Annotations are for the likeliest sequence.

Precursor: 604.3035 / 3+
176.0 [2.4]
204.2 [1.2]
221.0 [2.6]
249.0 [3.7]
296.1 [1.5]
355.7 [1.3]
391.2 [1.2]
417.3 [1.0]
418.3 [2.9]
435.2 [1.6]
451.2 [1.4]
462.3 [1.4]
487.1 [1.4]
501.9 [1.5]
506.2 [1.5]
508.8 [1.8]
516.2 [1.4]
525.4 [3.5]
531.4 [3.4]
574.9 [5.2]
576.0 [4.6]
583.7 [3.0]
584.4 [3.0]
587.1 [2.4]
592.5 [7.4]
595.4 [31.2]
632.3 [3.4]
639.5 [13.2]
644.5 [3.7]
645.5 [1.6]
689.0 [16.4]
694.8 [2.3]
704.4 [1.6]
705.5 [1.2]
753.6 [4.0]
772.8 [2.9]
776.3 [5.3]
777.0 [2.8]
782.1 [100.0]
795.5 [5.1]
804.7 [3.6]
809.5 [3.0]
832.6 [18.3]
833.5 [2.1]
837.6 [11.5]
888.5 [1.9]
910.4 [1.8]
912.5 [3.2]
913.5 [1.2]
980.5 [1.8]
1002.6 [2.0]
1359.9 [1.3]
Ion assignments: y10++ 525.4, y11++ +V 574.9, y12++ +E 639.5, y13++ +V 689.0, y14++ +E 753.6, y15++ +G 782.1, y16++ +T 832.6, b2 +FT 249.0, b15++ 804.7, y15-H2O++ 772.8, b15-H2O++ 795.5, a2 221.0
Top hit: FTGEVEVVDGGFRVN(deam)GK
How sure: 90%
Other possibilities: n/a
Monoisotopic mass: 1809.8897 Da
Precursor mass error: -0.6 ppm
Order taken from the database: V8-N15, G16-K17

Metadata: Organism of origin: Staphylococcus aureus subsp. aureus str. Newman. Sample conditions: strain: Newman; material: cells; medium: chemically defined medium without methionine; treatment: methionine addition after methionine deprivation; dose: 10 mM methionine. Proteolytic enzyme: trypsin. Expect fragment mass errors of up to 0.5 m/z.